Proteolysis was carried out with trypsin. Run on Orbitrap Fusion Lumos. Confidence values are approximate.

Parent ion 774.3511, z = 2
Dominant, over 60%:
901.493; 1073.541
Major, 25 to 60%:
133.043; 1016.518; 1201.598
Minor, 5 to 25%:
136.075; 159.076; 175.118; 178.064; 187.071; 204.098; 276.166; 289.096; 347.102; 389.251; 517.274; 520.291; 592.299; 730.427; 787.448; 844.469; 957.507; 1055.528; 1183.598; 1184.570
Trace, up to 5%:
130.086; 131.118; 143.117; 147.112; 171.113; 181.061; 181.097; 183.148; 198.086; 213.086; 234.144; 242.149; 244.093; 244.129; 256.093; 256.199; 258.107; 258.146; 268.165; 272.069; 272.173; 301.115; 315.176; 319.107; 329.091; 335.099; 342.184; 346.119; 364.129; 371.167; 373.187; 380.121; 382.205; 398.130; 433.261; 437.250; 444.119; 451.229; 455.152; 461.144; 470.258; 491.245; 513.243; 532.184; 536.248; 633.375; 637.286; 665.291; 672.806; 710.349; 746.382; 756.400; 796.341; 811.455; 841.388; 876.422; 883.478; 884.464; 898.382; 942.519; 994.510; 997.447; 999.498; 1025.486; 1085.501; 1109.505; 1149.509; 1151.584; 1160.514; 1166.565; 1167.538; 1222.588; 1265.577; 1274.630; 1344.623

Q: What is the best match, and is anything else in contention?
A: DAC[+57.0215]QGDGGGPLMITR, near certain

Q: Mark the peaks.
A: y1 +R 175.12 | y2 +T 276.17 | y3 +I 389.25 | y4 +M 520.29 | y5 +L 633.38 | y6 +P 730.43 | y7 +G 787.45 | y8 +G 844.47 | y9 +G 901.49 | y10 +D 1016.52 | y11 +G 1073.54 | y12 +Q 1201.60 | b2 +DA 187.07 | b3 +C[+57.0215] 347.10 | b5 +QG 532.18 | y9-H2O 883.48 | y9-NH3 884.46 | y10-NH3 999.50 | y11-H2O 1055.53 | y12-H2O 1183.60 | y12-NH3 1184.57 | y12-H2O 2+ 592.30 | y13-NH3 2+ 672.81 | b3-H2O 329.09 | a2 159.08 | a3 319.11 | internal-GPL 268.17 | internal-C[+57.0215]Q 289.10 | internal-QGD 301.12 | internal-PLM 342.18 | internal-C[+57.0215]QG 346.12 | internal-C[+57.0215]QGD 461.14 | immonium C(cam) 133.04

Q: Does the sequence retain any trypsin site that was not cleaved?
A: No site was missed.

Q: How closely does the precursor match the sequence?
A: m/z (calc) = 774.3507; error = +0.5 ppm.

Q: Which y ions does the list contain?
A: y1, y2, y3, y4, y5, y6, y7, y8, y9, y10, y11 and y12.

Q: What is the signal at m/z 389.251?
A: m/z 389.251 is labelled y3, which refers to the last 3 residues (ITR), charge 1+.